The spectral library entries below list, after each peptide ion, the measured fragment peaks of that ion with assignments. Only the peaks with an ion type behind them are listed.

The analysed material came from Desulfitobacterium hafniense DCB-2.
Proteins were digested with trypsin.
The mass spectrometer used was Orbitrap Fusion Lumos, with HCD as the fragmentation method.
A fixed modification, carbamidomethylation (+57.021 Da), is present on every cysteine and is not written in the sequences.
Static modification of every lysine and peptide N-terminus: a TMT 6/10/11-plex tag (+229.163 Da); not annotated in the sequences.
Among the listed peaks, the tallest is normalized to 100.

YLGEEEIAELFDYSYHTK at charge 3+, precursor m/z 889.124
102.055[8] "E immonium"
110.072[13] "H immonium"
120.081[8] "F immonium"
136.076[13] "Y immonium"
185.129[2] "IA internal"
187.072[2] "GE internal"
201.087[7] "AE internal"
215.140[4] "EI-CO internal"
223.108[2] "YS-CO internal"
230.171[22] "whole tag"
239.115[3] "HT internal"
241.083[3] "EE-H2O internal"
243.135[2] "EI internal"
251.103[3] "YS internal"
259.093[6] "EE internal"
263.104[3] "FD internal"
298.691[9] "y3-H2O 2+"
301.130[5] "YH internal"
307.696[8] "y3 2+"
314.172[4] "EIA internal"
316.115[2] "GEE internal"
365.240[5] "a1"
376.188[3] "LFD internal"
376.277[22] "y1"
380.223[2] "y4-H2O 2+"
393.235[13] "b1"
459.314[4] "y2-H2O"
477.325[45] "y2"
506.320[12] "b2"
563.341[7] "b3"
596.374[6] "y3-H2O"
614.385[27] "y3"
664.390[5] "a4"
692.384[25] "b4"
777.448[10] "y4"
793.432[6] "a5"
821.427[34] "b5"
846.470[3] "y5-H2O"
864.481[13] "y5"
922.475[13] "a6"
932.460[3] "b6-H2O"
950.470[100] "b6"
1027.544[9] "y6"
1035.560[5] "a7"
1063.555[27] "b7"
1134.592[19] "b8"
1142.572[10] "y7"
1235.639[4] "a9"
1263.635[26] "b9"
1289.640[7] "y8"
1376.719[5] "b10"
1402.725[3] "y9"
1638.815[2] "b12"
Certainty: 99%

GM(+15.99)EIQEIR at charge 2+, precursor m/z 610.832
101.071[3] "Q immonium"
102.055[3] "E immonium"
158.093[7] "y1-NH3"
175.120[27] "y1"
230.171[22] "whole tag"
271.177[6] "y2-NH3"
287.193[4] "b1"
288.204[38] "y2"
370.230[2] "b2-CH4SO"
499.273[19] "b3-CH4SO"
563.271[4] "b3"
578.832[100] "precursor-CH4SO 2+"
658.390[6] "y5"
676.356[2] "b4"
740.416[14] "b5-CH4SO"
787.432[6] "y6"
804.415[2] "b5"
869.459[23] "b6-CH4SO"
933.457[4] "b6"
Certainty: 99%

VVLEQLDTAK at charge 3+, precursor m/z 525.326
101.071[11] "Q immonium"
102.055[15] "E immonium"
189.088[4] "DT-CO internal"
199.072[3] "DT-H2O internal"
201.124[3] "LD-CO internal"
217.083[5] "DT internal"
225.124[4] "LE-H2O internal"
229.119[5] "LD internal"
230.171[34] "whole tag"
240.099[10] "EQ-H2O internal"
243.135[4] "LE internal"
258.110[4] "EQ internal"
301.245[11] "a1"
323.194[5] "y4-H2O 2+"
329.240[37] "b1"
376.278[69] "y1"
400.314[7] "a2"
428.309[89] "b2"
447.315[61] "y2"
513.399[7] "a3"
530.353[4] "y3-H2O"
541.394[100] "b3"
548.363[56] "y3"
642.442[13] "a4"
645.380[29] "y4-H2O"
663.391[62] "y4"
670.437[95] "b4"
758.465[8] "y5-H2O"
770.501[13] "a5"
776.475[13] "y5"
780.486[3] "b5-H2O"
798.496[65] "b5"
911.580[3] "b6"
1026.608[4] "b7"
Certainty: 99%

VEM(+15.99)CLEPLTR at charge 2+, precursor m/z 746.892
158.093[6] "y1-NH3"
175.120[26] "y1"
230.171[53] "whole tag"
259.141[12] "y2-NH3"
276.168[5] "y2"
301.245[25] "a1"
312.193[5] "PLT internal"
329.240[18] "b1"
372.225[3] "y3-NH3"
430.288[10] "a2"
458.283[16] "b2"
469.279[16] "y4-NH3"
486.305[57] "y4"
541.321[9] "b3-CH4SO"
701.351[18] "b4-CH4SO"
714.892[100] "precursor-CH4SO 2+"
728.432[12] "y6"
765.350[6] "b4"
814.436[16] "b5-CH4SO"
878.435[3] "b5"
888.464[8] "y7"
943.478[41] "b6-CH4SO"
971.500[17] "y8-CH4SO"
1007.477[5] "b6"
1040.530[3] "b7-CH4SO"
1100.543[25] "y9-CH4SO"
1153.617[4] "b8-CH4SO"
1199.612[10] "b8-H2O"
Certainty: 99%